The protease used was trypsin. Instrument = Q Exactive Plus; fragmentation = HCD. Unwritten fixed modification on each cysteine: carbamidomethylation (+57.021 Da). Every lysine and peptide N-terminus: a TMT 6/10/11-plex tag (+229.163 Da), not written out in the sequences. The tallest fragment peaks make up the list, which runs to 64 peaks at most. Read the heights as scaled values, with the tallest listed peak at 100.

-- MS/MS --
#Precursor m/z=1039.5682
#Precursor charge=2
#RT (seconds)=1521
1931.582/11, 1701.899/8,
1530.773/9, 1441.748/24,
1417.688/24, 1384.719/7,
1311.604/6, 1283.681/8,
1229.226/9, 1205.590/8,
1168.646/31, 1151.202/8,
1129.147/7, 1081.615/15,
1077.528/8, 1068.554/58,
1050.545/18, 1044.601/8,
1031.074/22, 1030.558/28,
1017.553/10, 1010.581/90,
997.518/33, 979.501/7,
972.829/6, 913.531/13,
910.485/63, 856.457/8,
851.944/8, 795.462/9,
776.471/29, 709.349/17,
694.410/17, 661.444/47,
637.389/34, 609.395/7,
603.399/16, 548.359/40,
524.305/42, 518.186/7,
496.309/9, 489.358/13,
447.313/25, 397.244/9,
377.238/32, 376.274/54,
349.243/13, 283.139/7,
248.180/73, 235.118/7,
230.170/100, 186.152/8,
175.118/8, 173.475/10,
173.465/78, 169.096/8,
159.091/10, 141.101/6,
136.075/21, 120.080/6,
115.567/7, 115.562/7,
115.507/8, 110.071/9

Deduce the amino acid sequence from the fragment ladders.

Since the precursor at m/z 1039.5682 has charge 2+, its neutral mass is 2077.122 Da.

y series | from C-terminus | start H2O + H+ (19.018):
y1 376.274: +357.256 = K(+229.16)
y2 447.313: +71.039 = A
y3 548.359: +101.046 = T
y4 661.444: +113.085 = L/I
y5 776.471: +115.027 = D
y6 913.531: +137.060 = H
y7 1010.581: +97.050 = P
y8 1081.615: +71.034 = A
y9 1168.646: +87.031 = S
y10 1283.681: +115.035 = D
y11 1384.719: +101.038 = T
y12 1441.748: +57.029 = G
y14 1701.899: +260.151 = a gap consistent with F + L/I
Subtract the last y ion from the whole peptide (MH+): 376.23 = F with the terminal +229.16

b ladder (N-terminus first), start = proton (1.007):
b1 377.238: +376.231 = F with the terminal +229.16
b2 524.305: +147.067 = F
b3 637.389: +113.084 = L/I
b4 694.410: +57.021 = G
b5 795.462: +101.052 = T
b6 910.485: +115.023 = D
b7 997.518: +87.033 = S
b8 1068.554: +71.036 = A
b 1417.688: +349.134 = a gap consistent with W + Y
b 1530.773: +113.085 = L/I
Final b -> MH+ less water: 529.35 = residues left unassigned

The peptide assignment is FFLGTDSAPHDITAK, for which the calculated mass is 2077.125 Da. Note that the steps do not separate L from I.

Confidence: 99%
Fragment ions:
230.170: intact tag
1010.581: y7
910.485: b6
1068.554: b8
376.274: y1
661.444: y4
524.305: b2
548.359: y3
637.389: b3
997.518: b7
377.238: b1
1168.646: y9
776.471: y5
1030.558: parent-H2O^2
447.313: y2
1417.688: b11
1441.748: y12
1050.545: b8-H2O
709.349: b11^2
694.410: b4
1081.615: y8
349.243: a1
913.531: y6
1530.773: b12
795.462: b5
496.309: a2
110.071: imm H
1283.681: y10
169.096: int. AP
1701.899: y14
1384.719: y11
979.501: b7-H2O
235.118: int. PH
609.395: a3
141.101: int. AP-CO
120.080: imm F